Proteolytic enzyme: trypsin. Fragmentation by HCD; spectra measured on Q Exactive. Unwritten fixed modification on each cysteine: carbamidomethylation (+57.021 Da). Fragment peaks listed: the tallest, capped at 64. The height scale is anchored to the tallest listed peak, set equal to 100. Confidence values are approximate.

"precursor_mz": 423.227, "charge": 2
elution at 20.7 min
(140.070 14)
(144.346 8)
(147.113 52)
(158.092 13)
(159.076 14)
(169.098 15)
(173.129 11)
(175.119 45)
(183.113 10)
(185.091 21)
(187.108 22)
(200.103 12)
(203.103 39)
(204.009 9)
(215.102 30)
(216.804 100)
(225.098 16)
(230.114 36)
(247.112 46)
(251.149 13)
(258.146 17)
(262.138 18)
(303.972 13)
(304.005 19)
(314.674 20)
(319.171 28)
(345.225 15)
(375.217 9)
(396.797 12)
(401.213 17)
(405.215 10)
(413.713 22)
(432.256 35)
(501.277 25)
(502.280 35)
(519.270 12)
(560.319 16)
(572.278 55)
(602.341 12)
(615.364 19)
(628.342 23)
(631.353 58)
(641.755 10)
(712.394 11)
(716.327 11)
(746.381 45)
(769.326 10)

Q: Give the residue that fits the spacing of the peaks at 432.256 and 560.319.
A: With a residue mass of 128.059, glutamine (Q) matches the gap of 128.063.

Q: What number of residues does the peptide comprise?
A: Its length is 8 residues.

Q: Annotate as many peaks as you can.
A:
| m/z | ion |
|---|---|
| 175.119 | y1 |
| 319.171 | y3 |
| 432.256 | y4 |
| 560.319 | y5 |
| 631.353 | y6 |
| 746.381 | y7 |
| 215.102 | b2 |
| 158.092 | y1-NH3 |
| 187.108 | a2 |
| 258.146 | a3 |

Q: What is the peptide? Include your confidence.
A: VDAQLSGR
Match probability: 99%

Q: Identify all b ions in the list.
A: b2.

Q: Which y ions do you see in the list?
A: y1, y3, y4, y5, y6 and y7.

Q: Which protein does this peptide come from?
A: Collagen alpha-1(XVI) chain (COL16A1, A0AAA9TRJ7), residues 327 to 334.